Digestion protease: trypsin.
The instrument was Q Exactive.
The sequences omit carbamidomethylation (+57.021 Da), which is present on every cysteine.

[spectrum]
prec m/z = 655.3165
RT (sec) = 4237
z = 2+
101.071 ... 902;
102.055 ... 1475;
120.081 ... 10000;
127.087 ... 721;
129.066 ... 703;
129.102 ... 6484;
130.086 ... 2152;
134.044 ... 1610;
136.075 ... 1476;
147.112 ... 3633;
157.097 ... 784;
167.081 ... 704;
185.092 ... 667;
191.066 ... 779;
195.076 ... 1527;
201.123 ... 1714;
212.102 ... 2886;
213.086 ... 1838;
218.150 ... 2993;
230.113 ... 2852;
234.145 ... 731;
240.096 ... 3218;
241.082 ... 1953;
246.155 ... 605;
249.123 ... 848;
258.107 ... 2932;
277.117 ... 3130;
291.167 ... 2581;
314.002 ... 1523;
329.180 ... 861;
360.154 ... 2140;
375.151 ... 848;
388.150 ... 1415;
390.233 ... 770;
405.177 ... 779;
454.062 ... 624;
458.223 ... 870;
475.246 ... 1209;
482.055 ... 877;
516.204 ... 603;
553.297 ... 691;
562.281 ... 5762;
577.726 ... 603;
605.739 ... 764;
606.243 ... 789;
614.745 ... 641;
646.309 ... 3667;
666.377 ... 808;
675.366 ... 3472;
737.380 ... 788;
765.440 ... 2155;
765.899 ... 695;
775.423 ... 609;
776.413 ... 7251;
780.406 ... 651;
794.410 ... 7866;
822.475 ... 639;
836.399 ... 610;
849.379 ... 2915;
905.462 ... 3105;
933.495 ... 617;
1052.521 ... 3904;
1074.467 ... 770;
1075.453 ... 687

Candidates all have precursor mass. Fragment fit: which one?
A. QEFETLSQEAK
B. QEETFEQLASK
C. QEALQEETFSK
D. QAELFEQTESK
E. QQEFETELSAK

Candidate A.

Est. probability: 0.99
Ion assignments: {"101.07": "a1", "102.06": "immonium E", "120.08": "immonium F", "129.10": "y1-H2O", "130.09": "y1-NH3", "147.11": "y1", "201.12": "y2-NH3", "218.15": "y2", "230.11": "a2", "240.10": "b2-H2O", "241.08": "b2-NH3", "249.12": "int EF-CO", "258.11": "b2", "277.12": "int EF", "329.18": "y3-H2O", "388.15": "b3-NH3", "405.18": "b3", "458.22": "y4-NH3", "475.25": "y4", "516.20": "b4-H2O", "562.28": "y5", "646.31": "parent-H2O 2+", "675.37": "y6", "776.41": "y7", "905.46": "y8", "1052.52": "y9", "1074.47": "b9-H2O", "1075.45": "b9-NH3"}